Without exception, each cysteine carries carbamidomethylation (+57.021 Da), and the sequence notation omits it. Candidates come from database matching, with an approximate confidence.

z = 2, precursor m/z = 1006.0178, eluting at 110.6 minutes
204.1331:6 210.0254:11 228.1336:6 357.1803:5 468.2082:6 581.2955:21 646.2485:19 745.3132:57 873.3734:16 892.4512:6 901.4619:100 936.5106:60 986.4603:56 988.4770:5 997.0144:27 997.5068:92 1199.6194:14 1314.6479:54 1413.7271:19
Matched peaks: {"204.1331": "y2", "1199.6194": "y12", "1314.6479": "y13", "1413.7271": "y14", "892.4512": "y17(2+)", "228.1336": "b2", "357.1803": "b3", "468.2082": "b4-NH3", "581.2955": "b5-NH3", "997.0144": "p-H2O(2+)", "997.5068": "p-NH3(2+)"}
Top hit: QVEQLVN(+0.98)GDKPVDAEALGK - 90%
Monoisotopic mass: 2010.0269 Da
Matched intensity: 44%
Bond coverage: 6 of 18
Residues the ladder does not order: Q1-V2, Q4-L5, G8-L17, G18-K19

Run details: Biological source: Pseudomonas putida KT2440. Recorded for this sample: strain: PaW85 (KT2440 isogenic); material: whole cells; genotype: truA deletion; medium: M9 glucose + casamino acids; time: mid-log phase. The proteins were cleaved with trypsin. The peptides were measured on LTQ Orbitrap XL.